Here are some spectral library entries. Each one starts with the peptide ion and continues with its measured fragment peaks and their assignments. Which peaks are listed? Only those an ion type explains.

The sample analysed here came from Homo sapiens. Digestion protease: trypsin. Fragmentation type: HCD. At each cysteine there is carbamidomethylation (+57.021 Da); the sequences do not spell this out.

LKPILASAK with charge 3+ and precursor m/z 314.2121
129.102;543 <y1-18>, 130.087;197 <y1-17>, 131.082;62 <AS-28 internal>, 147.113;488 <y1>, 159.077;57 <AS internal>, 183.149;317 <PI-28 internal>, 188.613;36 <y4^2>, 200.139;50 <y2-18>, 211.144;122 <PI internal>, 218.150;295 <y2>
225.160;31 <b2-17>, 242.186;68 <b2>, 245.155;44 <y5^2>, 305.182;492 <y3>, 311.244;124 <a3>, 324.228;55 <PIL internal>, 339.239;116 <b3>, 350.224;44 <y7^2>, 358.208;209 <y4-18>, 376.219;999 <y4>
405.758;40 <y8-17^2>, 414.271;45 <y8^2>, 424.328;50 <a4>, 435.297;218 <b4-17>, 452.323;171 <b4>, 471.293;27 <y5-18>, 489.303;180 <y5>, 548.381;55 <b5-17>, 565.407;31 <b5>, 602.386;28 <y6>
699.440;65 <y7>
Probability correct: 99%

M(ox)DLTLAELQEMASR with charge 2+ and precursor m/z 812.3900
158.093;17 <y1-17>, 175.120;154 <y1>, 187.145;34 <LT-28 internal>, 197.128;26 <LT-18 internal>, 199.072;158 <b2-64>, 215.139;42 <LT internal>, 245.059;91 <b2-18>, 262.152;131 <y2>, 263.070;731 <b2>, 312.155;292 <b3-64>
333.189;134 <y3>, 348.157;36 <a3>, 358.142;86 <b3-18>, 376.154;527 <b3>, 447.199;22 <y4-17>, 459.192;445 <b4-18>, 464.229;251 <y4>, 477.201;142 <b4>, 562.290;29 <a5>, 575.261;31 <y5-18>
590.290;30 <b5>, 593.274;205 <y5>, 597.322;45 <b6-64>, 704.305;48 <y6-17>, 721.329;276 <y6>, 834.414;519 <y7>, 963.458;536 <y8>, 1034.495;999 <y9>, 1147.575;556 <y10>, 1230.608;33 <y11-18>
1248.628;510 <y11>, 1343.690;31 <y12-18>
Probability correct: 99%

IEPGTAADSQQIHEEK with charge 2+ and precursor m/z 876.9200
215.140;41 <a2>, 243.133;32 <b2>, 256.130;46 <PGT internal>, 327.167;43 <PGTA internal>, 398.205;32 <PGTAA internal>, 405.202;36 <y3>, 513.230;43 <PGTAAD internal>, 542.260;86 <y4>, 678.828;41 <y12^2>, 698.826;29 <y13-17^2>
746.858;103 <y14-18^2>, 747.357;124 <y14-17^2>, 755.859;999 <y14^2>, 820.386;30 <y15^2>, 998.493;52 <y8>, 1184.554;106 <y10>, 1255.594;48 <y11>, 1413.685;31 <y13>, 1510.722;47 <y14>
Probability correct: 99%

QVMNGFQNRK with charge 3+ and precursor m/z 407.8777
101.072;151 <a1>, 104.053;501 <Imm-M>, 120.081;748 <Imm-F>, 129.102;108 <y1-18>, 130.087;51 <y1-17>, 147.113;94 <y1>, 172.072;47 <NG internal>, 200.139;182 <a2>, 210.124;127 <b2-18>, 211.108;62 <b2-17>
246.091;101 <MN internal>, 264.648;63 <y4-17^2>, 273.161;50 <y4^2>, 341.164;49 <b3-18>, 346.695;96 <y5^2>, 375.206;369 <y6^2>, 401.873;999 <precursor-18^3>, 417.257;253 <y3>, 423.714;266 <y7-17^2>, 432.228;711 <y7^2>
455.207;63 <b4-18>, 489.234;266 <y8-17^2>, 497.748;721 <y8^2>, 512.229;450 <b5-18>, 513.213;49 <b5-17>, 528.289;191 <y4-17>, 545.316;571 <y4>, 547.282;74 <y9^2>, 659.298;51 <b6-18>, 692.384;94 <y5>
749.406;201 <y6>, 846.422;60 <y7-17>, 863.449;148 <y7>
Probability correct: 99%